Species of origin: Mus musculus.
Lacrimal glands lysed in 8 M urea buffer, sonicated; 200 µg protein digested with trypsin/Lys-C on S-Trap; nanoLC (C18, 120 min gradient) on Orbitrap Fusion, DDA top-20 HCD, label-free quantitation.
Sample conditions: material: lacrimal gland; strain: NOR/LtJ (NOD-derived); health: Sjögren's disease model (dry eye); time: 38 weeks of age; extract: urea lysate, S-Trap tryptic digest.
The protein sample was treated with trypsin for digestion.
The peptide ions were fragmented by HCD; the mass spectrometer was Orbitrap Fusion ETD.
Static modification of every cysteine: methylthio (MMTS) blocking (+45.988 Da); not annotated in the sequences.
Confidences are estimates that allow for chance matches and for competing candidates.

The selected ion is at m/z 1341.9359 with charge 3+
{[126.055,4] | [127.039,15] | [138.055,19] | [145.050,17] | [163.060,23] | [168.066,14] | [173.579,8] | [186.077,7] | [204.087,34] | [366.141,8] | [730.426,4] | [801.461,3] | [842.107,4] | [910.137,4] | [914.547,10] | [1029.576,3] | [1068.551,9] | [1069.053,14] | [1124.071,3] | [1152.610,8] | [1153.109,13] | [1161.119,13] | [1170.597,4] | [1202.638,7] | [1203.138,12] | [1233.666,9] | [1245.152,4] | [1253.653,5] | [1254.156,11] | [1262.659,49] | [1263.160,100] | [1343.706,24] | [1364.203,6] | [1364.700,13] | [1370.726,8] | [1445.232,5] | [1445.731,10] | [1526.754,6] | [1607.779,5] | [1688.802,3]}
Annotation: 138.06 = ox HexNAc fragment; 168.07 = ox HexNAc-2H2O; 186.08 = ox HexNAc-H2O; 204.09 = ox HexNAc; 366.14 = ox HexHexNAc; 730.43 = y6; 801.46 = y7; 842.11 = Y1+++; 914.55 = y8; 1029.58 = y9; 1161.12 = Y0++; 1233.67 = y11; 1262.66 = Y1++; 1263.16 = Y1++ isotope; 1364.20 = Y2++; 1364.70 = Y2++ isotope; 1370.73 = y12; 1445.23 = Y3++; 1445.73 = Y3++ isotope
Peptide: LFQPN[+1702.5813]HTIHGFDLASINIQR - 90%
Monoisotopic mass: 4022.7890 Da; Precursor mass error: -0.8 ppm; Intensity explained: 62%; Protein match: Lactoperoxidase (Lpo, Q5SW46); Protein positions: 536-555; Organism: Mus musculus; Residues whose order the peaks leave open: L1-I8, G10-F11, S15-R20